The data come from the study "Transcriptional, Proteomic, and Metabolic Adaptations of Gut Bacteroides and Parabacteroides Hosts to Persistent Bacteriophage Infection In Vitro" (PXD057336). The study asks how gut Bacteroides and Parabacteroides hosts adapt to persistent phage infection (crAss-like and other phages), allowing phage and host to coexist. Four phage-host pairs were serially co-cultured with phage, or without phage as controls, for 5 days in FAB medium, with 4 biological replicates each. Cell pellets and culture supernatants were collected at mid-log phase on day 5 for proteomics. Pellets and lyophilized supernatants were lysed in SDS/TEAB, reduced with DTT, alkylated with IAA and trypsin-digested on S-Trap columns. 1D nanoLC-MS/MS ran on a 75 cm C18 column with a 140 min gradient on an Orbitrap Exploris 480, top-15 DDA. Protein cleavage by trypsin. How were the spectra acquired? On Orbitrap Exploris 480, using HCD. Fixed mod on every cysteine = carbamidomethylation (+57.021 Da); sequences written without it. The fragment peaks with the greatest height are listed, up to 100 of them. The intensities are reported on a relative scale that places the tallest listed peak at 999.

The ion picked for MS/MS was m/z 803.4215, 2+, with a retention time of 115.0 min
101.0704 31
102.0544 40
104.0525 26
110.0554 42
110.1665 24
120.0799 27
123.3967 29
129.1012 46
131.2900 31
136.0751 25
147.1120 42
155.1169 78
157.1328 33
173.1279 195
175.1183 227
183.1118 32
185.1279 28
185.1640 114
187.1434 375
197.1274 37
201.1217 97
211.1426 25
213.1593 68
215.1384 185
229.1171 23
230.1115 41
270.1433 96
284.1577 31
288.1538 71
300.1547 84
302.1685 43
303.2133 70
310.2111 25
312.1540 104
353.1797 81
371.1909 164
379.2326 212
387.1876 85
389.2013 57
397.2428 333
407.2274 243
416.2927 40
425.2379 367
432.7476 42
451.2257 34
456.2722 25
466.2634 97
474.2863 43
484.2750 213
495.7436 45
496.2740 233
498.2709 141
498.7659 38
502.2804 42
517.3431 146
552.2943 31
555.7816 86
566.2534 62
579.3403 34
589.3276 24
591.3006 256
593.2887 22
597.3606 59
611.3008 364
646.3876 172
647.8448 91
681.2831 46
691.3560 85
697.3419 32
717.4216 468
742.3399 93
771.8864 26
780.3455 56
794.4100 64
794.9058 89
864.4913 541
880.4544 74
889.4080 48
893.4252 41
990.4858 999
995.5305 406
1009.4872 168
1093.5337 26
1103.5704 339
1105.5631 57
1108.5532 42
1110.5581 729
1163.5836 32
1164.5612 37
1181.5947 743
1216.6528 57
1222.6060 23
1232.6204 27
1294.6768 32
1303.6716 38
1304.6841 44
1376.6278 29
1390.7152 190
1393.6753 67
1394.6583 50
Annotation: 175.1183 [y1], 303.2133 [y2], 416.2927 [y3], 517.3431 [y4], 646.3876 [y5], 717.4216 [y6], 864.4913 [y7], 432.7476 [y7++], 995.5305 [y8], 498.2709 [y8++], 1110.5581 [y9], 555.7816 [y9++], 1181.5947 [y10], 591.3006 [y10++], 1294.6768 [y11], 647.8448 [y11++], 691.3560 [y12++], 312.1540 [b3], 425.2379 [b4], 496.2740 [b5], 611.3008 [b6], 742.3399 [b7], 889.4080 [b8], 1093.5337 [y9-NH3], 1163.5836 [y10-H2O], 1164.5612 [y10-NH3], 407.2274 [b4-H2O], 593.2887 [b6-H2O], 197.1274 [a2], 284.1577 [a3], 397.2428 [a4], 794.4100 [parent-H2O++], 794.9058 [parent-NH3++], 157.1328 [internal-IA-CO], 173.1279 [internal-LS-CO], 183.1118 [internal-LS-H2O], 185.1279 [internal-IA], 201.1217 [internal-LS], 300.1547 [internal-IAD], 387.1876 [internal-SIAD], 101.0704 [imm. Q], 102.0544 [imm. E], 104.0525 [imm. M], 120.0799 [imm. F]
Matches:
1. [Gln->pyro-Glu]-QLSIADMFAETIKR, very strong, 99%
Modified residues: cyclisation to pyroglutamate on the N-terminus
Chemical formula: C71H116N18O22S
Calculated mass: 1604.8232 Da
Intensity explained: 58%
Cleavages seen: 12 of 13
Probable co-eluting peptide: TISSILPIVDDFER, charge 2, m/z 802.93; its peaks: 215.1384 [b2], 302.1685 [b3], 389.2013 [b4], 451.2257 [y3], 566.2534 [y4], 681.2831 [y5], 780.3455 [y6], 990.4858 [y8], 1103.5704 [y9], 1216.6528 [y10], 1390.7152 [y12]